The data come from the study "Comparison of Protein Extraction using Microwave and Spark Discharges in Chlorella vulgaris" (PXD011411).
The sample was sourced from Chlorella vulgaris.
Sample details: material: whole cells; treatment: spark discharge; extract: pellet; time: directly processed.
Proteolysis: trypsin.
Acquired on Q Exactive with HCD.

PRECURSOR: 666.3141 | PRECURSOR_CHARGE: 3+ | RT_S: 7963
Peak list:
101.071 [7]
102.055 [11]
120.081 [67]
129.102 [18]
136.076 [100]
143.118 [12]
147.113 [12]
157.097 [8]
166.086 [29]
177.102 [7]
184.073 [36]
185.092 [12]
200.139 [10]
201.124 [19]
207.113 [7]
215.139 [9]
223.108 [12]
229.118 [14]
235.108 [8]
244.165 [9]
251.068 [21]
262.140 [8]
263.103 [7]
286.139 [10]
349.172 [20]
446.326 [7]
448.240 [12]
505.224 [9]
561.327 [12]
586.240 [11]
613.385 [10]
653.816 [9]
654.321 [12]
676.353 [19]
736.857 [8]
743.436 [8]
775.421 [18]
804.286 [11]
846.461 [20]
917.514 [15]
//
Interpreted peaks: y1 (147.113); y2 (262.140); y3 (349.172); y4 (448.240); y5 (561.327); y6 (676.353); y7 (775.421); y8 (846.461); b2 (229.118); b7 (804.286); y1-H2O (129.102); y3-H2O++ (166.086); a2 (201.124); internal YA-CO (207.113); internal YA (235.108); internal AVD (286.139); Imm-E (102.055); Imm-Y (136.076)
Assignment: VEDTEDDLYAAVDLVSDK
Probability correct: 0.99
Molecular formula: C85H133N19O36
Precursor error: +2.2 ppm
Bond coverage: 10 of 17
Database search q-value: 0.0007
From protein: Sigma 54 modulation/S30EA ribosomal protein C-terminal domain-containing protein (D9Q98_004482, A0A9D4TQ21)
Residues: 120-137
Observed mass: 1995.920 Da